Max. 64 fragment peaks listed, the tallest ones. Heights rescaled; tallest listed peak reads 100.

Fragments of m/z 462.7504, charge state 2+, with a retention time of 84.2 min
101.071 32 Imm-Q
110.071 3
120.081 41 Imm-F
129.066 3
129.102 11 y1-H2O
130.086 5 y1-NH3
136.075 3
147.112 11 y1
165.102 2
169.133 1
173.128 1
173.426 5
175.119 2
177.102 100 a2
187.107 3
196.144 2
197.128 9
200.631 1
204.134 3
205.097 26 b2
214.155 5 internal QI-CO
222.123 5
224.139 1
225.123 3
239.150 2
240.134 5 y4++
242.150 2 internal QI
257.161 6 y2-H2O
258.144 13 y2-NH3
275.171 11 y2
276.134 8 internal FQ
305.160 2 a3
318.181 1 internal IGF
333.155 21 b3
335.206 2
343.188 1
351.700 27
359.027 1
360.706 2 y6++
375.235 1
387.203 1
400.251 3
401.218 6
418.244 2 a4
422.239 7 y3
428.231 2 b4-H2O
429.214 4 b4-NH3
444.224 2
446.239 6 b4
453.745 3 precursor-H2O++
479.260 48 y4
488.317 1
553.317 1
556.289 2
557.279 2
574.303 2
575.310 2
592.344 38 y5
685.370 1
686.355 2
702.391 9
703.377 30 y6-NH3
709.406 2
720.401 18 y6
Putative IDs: {"GFQIGFQK": 0.99}
Modified residues: none
Molecular formula: C44H65N11O11
Calculated mass: 923.4865 Da
Matched intensity: 80%
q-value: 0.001
Residues the ladder does not order: G1-F2

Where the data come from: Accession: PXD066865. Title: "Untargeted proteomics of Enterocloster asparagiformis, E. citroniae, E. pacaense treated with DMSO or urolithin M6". Recorded for this sample: material: cell lysate; treatment: vehicle (DMSO); time: 4 h. Proteolysis was carried out with trypsin. The measurements were made on Orbitrap Fusion.